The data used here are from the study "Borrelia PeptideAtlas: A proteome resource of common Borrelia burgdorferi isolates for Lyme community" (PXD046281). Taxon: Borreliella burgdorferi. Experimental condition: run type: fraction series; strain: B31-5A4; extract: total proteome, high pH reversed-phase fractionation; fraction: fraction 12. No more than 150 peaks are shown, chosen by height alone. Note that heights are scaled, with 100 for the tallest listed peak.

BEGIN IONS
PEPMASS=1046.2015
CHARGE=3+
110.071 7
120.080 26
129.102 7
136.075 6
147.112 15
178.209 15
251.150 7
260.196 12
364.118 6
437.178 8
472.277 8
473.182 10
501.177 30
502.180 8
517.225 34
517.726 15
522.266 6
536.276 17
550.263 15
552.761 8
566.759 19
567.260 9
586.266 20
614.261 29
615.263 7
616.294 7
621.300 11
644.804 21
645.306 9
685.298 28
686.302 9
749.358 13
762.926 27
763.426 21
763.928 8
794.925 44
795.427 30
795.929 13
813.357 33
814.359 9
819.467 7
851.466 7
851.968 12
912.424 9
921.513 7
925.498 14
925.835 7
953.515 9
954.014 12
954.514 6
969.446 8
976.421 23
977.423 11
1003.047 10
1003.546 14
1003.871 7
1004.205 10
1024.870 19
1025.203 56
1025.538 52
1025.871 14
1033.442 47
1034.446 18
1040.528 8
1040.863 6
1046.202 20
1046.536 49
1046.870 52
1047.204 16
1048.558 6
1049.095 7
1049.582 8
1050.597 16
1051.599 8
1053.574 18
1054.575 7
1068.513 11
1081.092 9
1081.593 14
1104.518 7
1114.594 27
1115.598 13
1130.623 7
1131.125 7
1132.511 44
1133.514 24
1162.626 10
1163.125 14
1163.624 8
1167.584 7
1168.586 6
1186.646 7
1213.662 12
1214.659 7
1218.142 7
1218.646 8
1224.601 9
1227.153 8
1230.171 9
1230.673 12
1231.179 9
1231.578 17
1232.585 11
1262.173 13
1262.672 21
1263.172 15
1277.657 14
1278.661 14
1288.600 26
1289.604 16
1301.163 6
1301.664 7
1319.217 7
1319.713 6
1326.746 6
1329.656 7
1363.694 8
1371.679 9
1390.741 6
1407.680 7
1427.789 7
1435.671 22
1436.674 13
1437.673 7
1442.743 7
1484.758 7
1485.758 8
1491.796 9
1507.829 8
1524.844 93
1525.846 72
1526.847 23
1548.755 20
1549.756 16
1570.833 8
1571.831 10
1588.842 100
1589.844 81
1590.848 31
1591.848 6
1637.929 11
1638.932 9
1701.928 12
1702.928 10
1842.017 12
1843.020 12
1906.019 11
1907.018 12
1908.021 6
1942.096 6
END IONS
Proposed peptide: M[Oxidation]SEHLAQYGVVGFLPTLYPRPIDEM[Oxidation]IK
ID confidence: 99%
Modified residues: oxidation on M1 and oxidation on M25; Formula: C143H222N34O41S2; Calculated monoisotopic mass: 3135.5773 Da; Error: +1.7 ppm; Backbone bonds with an ion: 19 of 26
Fragment annotation: 110.071: H immonium, 120.080: F immonium, 129.102: y1-H2O, 136.075: Y immonium, 147.112: y1, 251.150: int. HL, 260.196: y2, 364.118: b3, 437.178: b4-CH4SO, 472.277: y4-CH4SO, 473.182: a4, 501.177: b4, 502.180: b4 iso1, 517.225: b9(2+), 517.726: b9(2+) iso1, 536.276: y4, 550.263: b5-CH4SO, 566.759: b10(2+), 567.260: b10(2+) iso1, 586.266: a5, 614.261: b5, 615.263: b5 iso1, 616.294: b11(2+), 621.300: b6-CH4SO, 644.804: b12(2+), 645.306: b12(2+) iso1, 685.298: b6, 686.302: b6 iso1, 749.358: b7-CH4SO, 762.926: y13-CH4SO(2+), 763.426: y13-CH4SO(2+) iso1, 763.928: y13-CH4SO(2+) iso2, 794.925: y13(2+), 795.427: y13(2+) iso1, 795.929: y13(2+) iso2, 813.357: b7, 814.359: b7 iso1, 819.467: y14-CH4SO(2+), 851.466: y14(2+), 851.968: y14(2+) iso1, 912.424: b8-CH4SO, 921.513: y16-CH4SO(2+), 953.515: y16(2+), 954.014: y16(2+) iso1, 954.514: y16(2+) iso2, 969.446: b9-CH4SO, 976.421: b8, 977.423: b8 iso1, 1003.047: y17(2+), 1003.546: y17(2+) iso1, 1024.870: precursor-CH4SO(3+), 1025.203: precursor-CH4SO(3+) iso1, 1025.538: precursor-CH4SO(3+) iso2, 1025.871: precursor-CH4SO(3+) iso3, 1033.442: b9, 1034.446: b9 iso1, 1040.528: precursor-NH3(3+), 1040.863: precursor-NH3(3+) iso1, 1046.202: precursor(3+), 1046.536: precursor(3+) iso1, 1046.870: precursor(3+) iso2, 1047.204: precursor(3+) iso3, 1049.095: y19-CH4SO(2+), 1049.582: y19-CH4SO(2+) iso1, 1050.597: y9-CH4SO, 1051.599: y9-CH4SO iso1, 1068.513: b10-CH4SO, 1081.092: y19(2+), 1081.593: y19(2+) iso1, 1104.518: a10, 1114.594: y9, 1115.598: y9 iso1, 1130.623: y20-CH4SO(2+), 1131.125: y20-CH4SO(2+) iso1, 1132.511: b10, 1133.514: b10 iso1, 1162.626: y20(2+), 1163.125: y20(2+) iso1, 1163.624: y20(2+) iso2, 1167.584: b11-CH4SO, 1168.586: b11-CH4SO iso1, 1213.662: y10-CH4SO, 1214.659: y10-CH4SO iso1, 1218.142: y21-NH3(2+), 1218.646: y21-NH3(2+) iso1, 1224.601: b12-CH4SO, 1230.171: y22-CH4SO(2+), 1230.673: y22-CH4SO(2+) iso1, 1231.179: y22-CH4SO(2+) iso2, 1231.578: b11, 1232.585: b11 iso1, 1262.173: y22(2+), 1262.672: y22(2+) iso1, 1263.172: y22(2+) iso2, 1277.657: y10, 1278.661: y10 iso1, 1288.600: b12, 1289.604: b12 iso1, 1301.163: b23(2+), 1301.664: b23(2+) iso1, 1326.746: y11-CH4SO, 1371.679: b13-CH4SO, 1390.741: y11, 1407.680: a13, 1427.789: y12-CH4SO, 1435.671: b13, 1436.674: b13 iso1, 1437.673: b13 iso2, 1484.758: b14-CH4SO, 1485.758: b14-CH4SO iso1, 1491.796: y12, 1524.844: y13-CH4SO, 1525.846: y13-CH4SO iso1, 1526.847: y13-CH4SO iso2, 1548.755: b14, 1549.756: b14 iso1, 1570.833: y13-H2O, 1571.831: y13-H2O iso1, 1588.842: y13, 1589.844: y13 iso1, 1590.848: y13 iso2, 1591.848: y13 iso3, 1637.929: y14-CH4SO, 1638.932: y14-CH4SO iso1, 1701.928: y14, 1702.928: y14 iso1, 1842.017: y16-CH4SO, 1843.020: y16-CH4SO iso1, 1906.019: y16, 1907.018: y16 iso1, 1908.021: y16 iso2